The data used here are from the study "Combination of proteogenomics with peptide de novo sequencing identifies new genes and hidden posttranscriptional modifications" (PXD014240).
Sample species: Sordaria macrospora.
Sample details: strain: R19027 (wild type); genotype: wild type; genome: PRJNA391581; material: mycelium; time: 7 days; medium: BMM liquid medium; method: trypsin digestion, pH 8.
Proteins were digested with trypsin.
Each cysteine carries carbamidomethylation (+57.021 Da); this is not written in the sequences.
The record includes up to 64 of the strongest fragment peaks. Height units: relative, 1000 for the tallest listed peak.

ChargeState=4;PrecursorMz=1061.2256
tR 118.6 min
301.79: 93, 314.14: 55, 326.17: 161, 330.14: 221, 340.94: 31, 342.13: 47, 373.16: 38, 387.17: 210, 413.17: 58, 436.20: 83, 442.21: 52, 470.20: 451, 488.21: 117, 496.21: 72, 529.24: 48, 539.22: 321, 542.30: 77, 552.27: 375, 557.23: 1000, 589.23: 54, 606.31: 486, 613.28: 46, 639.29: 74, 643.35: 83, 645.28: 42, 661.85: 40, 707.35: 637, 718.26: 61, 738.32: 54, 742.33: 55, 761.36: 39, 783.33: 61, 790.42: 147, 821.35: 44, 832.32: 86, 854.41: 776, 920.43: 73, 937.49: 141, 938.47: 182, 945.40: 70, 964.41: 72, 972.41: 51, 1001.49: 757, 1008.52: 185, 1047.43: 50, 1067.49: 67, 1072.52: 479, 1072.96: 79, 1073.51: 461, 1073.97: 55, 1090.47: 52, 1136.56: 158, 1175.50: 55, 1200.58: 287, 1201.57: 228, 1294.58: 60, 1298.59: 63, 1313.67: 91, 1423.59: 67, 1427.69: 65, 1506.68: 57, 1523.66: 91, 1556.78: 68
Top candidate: [Gln->pyro-Glu]-QAFGTSPEPLDPEGETVEETPQM[Oxidation]DTENLQAFFTGLM[Oxidation]NR
Confidence in the match: 90%
Modifications: cyclisation to pyroglutamate on the N-terminus, oxidation on M23 and oxidation on M36 | Monoisotopic mass: 4240.8729 Da | Backbone bonds with an ion: 13 of 37 | Precursor neutral mass: 4240.873 Da | Stretches of unproven order: Q1-F3, S6-T25, G34-L35, M36-R38
Identified fragments:
301.79: 93 <none>, 314.14: 55 <SPE internal>, 326.17: 161 <PLD internal>, 330.14: 221 <b3>, 340.94: 31 <none>, 342.13: 47 <DPE internal>, 373.16: 38 <PQM[Oxidation] internal>, 387.17: 210 <b4>, 413.17: 58 <PEGE internal>, 436.20: 83 <y3>, 442.21: 52 <none>, 470.20: 451 <b5-H2O>, 488.21: 117 <b5>, 496.21: 72 <none>, 529.24: 48 <none>, 539.22: 321 <none>, 542.30: 77 <y5-CH4SO>, 552.27: 375 <PEPLD internal>, 557.23: 1000 <b6-H2O>, 589.23: 54 <PQM[Oxidation]DT internal>, 606.31: 486 <y5>, 613.28: 46 <PEGETV internal>, 639.29: 74 <none>, 643.35: 83 <y6-CH4SO>, 645.28: 42 <none>, 661.85: 40 <none>, 707.35: 637 <y6>, 718.26: 61 <none>, 738.32: 54 <none>, 742.33: 55 <none>, 761.36: 39 <none>, 783.33: 61 <b8-H2O>, 790.42: 147 <y7-CH4SO>, 821.35: 44 <none>, 832.32: 86 <none>, 854.41: 776 <y7>, 920.43: 73 <none>, 937.49: 141 <y8-CH4SO>, 938.47: 182 <none>, 945.40: 70 <none>, 964.41: 72 <none>, 972.41: 51 <none>, 1001.49: 757 <y8>, 1008.52: 185 <y9-CH4SO>, 1047.43: 50 <none>, 1067.49: 67 <none>, 1072.52: 479 <y9>, 1072.96: 79 <none>, 1073.51: 461 <none>, 1073.97: 55 <none>, 1090.47: 52 <none>, 1136.56: 158 <none>, 1175.50: 55 <none>, 1200.58: 287 <y10>, 1201.57: 228 <none>, 1294.58: 60 <none>, 1298.59: 63 <none>, 1313.67: 91 <y11>, 1423.59: 67 <none>, 1427.69: 65 <y12>, 1506.68: 57 <none>, 1523.66: 91 <none>, 1556.78: 68 <y13>